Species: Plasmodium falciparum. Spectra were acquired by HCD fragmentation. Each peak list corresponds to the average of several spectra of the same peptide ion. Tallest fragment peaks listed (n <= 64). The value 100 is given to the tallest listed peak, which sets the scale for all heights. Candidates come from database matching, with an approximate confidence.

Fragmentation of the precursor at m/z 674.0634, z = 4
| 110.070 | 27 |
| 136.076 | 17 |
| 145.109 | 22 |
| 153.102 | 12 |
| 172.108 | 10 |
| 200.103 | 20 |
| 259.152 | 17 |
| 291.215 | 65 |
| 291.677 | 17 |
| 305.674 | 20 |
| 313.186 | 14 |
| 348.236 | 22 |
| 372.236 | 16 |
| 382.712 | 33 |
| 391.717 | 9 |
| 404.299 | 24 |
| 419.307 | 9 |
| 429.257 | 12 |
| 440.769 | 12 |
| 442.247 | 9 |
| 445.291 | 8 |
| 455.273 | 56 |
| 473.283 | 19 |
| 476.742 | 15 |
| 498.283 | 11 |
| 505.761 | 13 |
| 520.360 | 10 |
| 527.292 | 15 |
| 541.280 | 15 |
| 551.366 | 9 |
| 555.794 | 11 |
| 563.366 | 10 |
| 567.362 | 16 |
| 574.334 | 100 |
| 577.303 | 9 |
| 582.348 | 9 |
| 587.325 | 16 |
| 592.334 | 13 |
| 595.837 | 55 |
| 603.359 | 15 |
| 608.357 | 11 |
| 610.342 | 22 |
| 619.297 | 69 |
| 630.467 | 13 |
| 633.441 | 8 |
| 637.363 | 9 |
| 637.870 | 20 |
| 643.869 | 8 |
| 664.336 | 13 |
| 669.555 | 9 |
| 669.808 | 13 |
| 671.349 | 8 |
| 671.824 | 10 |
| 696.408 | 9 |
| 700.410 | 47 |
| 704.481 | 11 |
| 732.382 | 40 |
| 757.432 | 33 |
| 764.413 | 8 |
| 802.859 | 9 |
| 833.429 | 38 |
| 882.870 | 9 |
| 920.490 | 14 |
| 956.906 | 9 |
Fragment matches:
110.070 → immonium H
145.109 → cleaved tag
259.152 → b1
305.674 → b4^2
372.236 → b2
382.712 → b6-H2O^2
391.717 → b6^2
445.291 → a3
455.273 → b3-H2O
473.283 → b3
476.742 → y8-H2O^2
582.348 → a4
592.334 → b4-H2O
610.342 → b4
619.297 → y5
669.555 → precursor-H2O^4
669.808 → precursor-NH3^4
732.382 → y6
764.413 → b6-H2O
802.859 → y13^2
833.429 → y7
882.870 → y14^2
Possible sequences:
#1 (+144.10)-NLTHATFC(+57.02)FENEDHTLGNC(+57.02)LR | 99%